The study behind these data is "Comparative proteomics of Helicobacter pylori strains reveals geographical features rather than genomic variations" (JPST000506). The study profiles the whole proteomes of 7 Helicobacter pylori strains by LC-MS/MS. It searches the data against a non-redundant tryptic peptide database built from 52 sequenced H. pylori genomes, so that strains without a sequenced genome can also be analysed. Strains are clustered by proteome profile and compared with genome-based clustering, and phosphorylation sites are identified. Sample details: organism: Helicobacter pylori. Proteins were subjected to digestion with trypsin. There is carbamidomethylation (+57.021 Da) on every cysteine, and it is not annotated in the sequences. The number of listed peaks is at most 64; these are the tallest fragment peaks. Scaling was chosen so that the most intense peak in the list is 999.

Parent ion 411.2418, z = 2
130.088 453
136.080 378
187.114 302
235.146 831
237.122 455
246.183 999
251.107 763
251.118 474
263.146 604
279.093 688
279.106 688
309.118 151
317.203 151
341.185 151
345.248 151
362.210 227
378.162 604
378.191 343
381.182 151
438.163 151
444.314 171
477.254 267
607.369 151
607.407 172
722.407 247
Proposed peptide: VDYVVVK (95%)
PTMs: none; Formula: C39H64N8O11; Precursor mass error: -0.5 ppm; Explained intensity: 27%; Organism: Helicobacter pylori; Residues whose order the peaks leave open: D2-Y3, V6-K7
Peak labels: 130.09 y1-NH3 | 246.18 y2 | 345.25 y3 | 378.16 b3 | 444.31 y4 | 722.41 y6